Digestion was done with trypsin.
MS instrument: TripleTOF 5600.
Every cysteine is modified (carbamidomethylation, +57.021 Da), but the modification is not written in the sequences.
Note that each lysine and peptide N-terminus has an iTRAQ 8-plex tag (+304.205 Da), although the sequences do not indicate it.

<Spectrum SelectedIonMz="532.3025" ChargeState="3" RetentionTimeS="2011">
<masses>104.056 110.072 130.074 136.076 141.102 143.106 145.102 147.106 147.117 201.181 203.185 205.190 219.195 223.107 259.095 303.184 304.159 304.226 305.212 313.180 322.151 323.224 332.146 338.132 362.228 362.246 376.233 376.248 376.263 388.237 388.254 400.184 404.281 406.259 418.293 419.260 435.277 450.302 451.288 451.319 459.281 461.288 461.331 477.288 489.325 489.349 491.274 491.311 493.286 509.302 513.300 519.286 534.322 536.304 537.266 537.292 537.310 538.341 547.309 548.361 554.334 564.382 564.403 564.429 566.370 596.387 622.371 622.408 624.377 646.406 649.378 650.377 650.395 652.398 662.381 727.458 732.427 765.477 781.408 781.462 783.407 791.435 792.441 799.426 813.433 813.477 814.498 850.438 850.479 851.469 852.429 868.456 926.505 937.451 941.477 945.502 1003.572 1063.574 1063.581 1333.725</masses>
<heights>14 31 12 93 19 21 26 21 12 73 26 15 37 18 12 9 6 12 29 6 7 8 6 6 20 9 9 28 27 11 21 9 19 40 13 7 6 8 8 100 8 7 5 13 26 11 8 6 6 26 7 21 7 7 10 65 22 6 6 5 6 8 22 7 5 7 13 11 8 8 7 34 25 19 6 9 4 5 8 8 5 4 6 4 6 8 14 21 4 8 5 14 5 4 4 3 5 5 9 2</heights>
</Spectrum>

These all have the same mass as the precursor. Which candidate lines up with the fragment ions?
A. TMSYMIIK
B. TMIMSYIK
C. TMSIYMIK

B

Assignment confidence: 99%
Assigned peaks: 451.319 (y1) | 564.403 (y2) | 727.458 (y3) | 814.498 (y4) | 945.502 (y5) | 406.259 (b1) | 537.292 (b2) | 650.377 (b3) | 781.408 (b4) | 868.456 (b5) | 519.286 (b2-H2O) | 850.438 (b5-H2O) | 509.302 (a2) | 622.408 (a3) | 136.076 (imm(Y)) | 305.212 (cleaved tag)